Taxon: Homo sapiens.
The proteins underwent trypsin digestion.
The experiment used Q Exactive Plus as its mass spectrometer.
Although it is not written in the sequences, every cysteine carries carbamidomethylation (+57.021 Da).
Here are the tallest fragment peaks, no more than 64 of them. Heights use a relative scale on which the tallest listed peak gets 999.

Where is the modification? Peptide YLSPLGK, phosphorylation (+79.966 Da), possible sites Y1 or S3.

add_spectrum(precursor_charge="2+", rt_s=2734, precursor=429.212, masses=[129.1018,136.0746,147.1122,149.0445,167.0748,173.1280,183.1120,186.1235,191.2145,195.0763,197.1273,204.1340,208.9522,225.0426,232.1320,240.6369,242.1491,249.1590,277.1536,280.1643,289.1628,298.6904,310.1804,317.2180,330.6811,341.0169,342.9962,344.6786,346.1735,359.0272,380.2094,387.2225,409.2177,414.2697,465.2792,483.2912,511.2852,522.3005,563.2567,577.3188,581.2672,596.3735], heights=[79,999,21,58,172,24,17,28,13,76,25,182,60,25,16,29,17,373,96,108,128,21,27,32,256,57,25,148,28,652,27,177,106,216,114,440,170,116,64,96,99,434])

Answer: S3 (YLS(ph)PLGK). Fits S3, not Y1: b2 at 277.1536 and y5 at 581.2672.

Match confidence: 99%
Ion assignments: 147.1122 is y1; 204.1340 is y2; 317.2180 is y3; 414.2697 is y4; 581.2672 is y5; 277.1536 is b2; 129.1018 is y1-H2O; 186.1235 is y2-H2O; 483.2912 is y5-H3PO4; 563.2567 is y5-H2O; 242.1491 is y5-H3PO4++; 596.3735 is y6-H3PO4; 298.6904 is y6-H3PO4++; 346.1735 is b3-H3PO4; 249.1590 is a2; 136.0746 is imm. Y